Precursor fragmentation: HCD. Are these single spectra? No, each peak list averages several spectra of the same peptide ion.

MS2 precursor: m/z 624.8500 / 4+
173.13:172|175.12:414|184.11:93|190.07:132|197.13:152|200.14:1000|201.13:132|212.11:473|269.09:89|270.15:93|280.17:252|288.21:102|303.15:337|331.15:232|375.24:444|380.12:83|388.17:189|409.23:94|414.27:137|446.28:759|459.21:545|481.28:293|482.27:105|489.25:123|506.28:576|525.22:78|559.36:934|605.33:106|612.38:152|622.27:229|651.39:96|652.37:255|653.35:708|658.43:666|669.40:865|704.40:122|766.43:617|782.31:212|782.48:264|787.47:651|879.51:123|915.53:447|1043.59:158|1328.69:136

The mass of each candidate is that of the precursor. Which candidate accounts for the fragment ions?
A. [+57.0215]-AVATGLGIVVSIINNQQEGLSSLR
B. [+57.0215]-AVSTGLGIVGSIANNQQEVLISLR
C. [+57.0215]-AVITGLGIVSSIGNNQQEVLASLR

C
The number of matched b and y ions is 3 for A, 3 for B and 12 for C.

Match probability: 99%
Explained peaks:
200.14,a2
559.36,y5
669.40,b7
446.28,y4
658.43,y6
787.47,y7
915.53,y8
375.24,y3
175.12,y1
481.28,b5-H2O
782.48,b8
173.13,int SI-CO
1043.59,y9
612.38,b6
201.13,int SI
288.21,y2
651.39,b7-H2O